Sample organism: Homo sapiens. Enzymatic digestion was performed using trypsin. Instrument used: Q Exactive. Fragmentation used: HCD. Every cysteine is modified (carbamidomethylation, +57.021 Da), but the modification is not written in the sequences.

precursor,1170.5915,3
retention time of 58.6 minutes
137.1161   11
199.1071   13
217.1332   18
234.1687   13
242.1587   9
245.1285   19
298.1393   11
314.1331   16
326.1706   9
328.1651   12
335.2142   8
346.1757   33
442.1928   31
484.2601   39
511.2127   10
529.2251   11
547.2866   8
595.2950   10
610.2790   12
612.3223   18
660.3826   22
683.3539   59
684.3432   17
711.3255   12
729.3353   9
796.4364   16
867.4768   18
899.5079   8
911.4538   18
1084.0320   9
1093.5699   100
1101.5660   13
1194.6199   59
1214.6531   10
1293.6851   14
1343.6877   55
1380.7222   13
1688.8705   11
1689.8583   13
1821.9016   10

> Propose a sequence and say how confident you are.
TPK(+8)PVEPAASDLEPFTPTDQSVTPEAIAQGGQSK(+8)
Est. probability: 99%

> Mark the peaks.
y1-H2O at 137.1161, b2 at 199.1071, PF-CO internal at 217.1332, PK(+8) internal at 234.1687, y2 at 242.1587, PF internal at 245.1285, EPA internal at 298.1393, PTD internal at 314.1331, PVE internal at 326.1706, PFT-H2O internal at 328.1651, b3 at 335.2142, PFT internal at 346.1757, PTDQ internal at 442.1928, y5 at 484.2601, PTDQS internal at 529.2251, y11^2+ at 547.2866, y6-NH3 at 595.2950, y6 at 612.3223, b6 at 660.3826, y7 at 683.3539, y8 at 796.4364, y9 at 867.4768, b9 at 899.5079, y18^2+ at 911.4538, y21^2+ at 1084.0320, y11 at 1093.5699, b11 at 1101.5660, y12 at 1194.6199, b12 at 1214.6531, y13 at 1293.6851, b13 at 1343.6877, y14 at 1380.7222, b16 at 1688.8705, y18 at 1821.9016

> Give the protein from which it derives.
Mediator of DNA damage checkpoint protein 1 (MDC1, Q14676), residues 1649 to 1682.

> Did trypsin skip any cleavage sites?
No missed sites.

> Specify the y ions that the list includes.
y2, y5, y6, y7, y8, y9, y11, y12, y13, y14, y18 and y21.

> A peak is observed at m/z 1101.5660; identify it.
The m/z 1101.5660 peak is b11, meaning the first 11 residues (TPKPVEPAASD), charge 1+.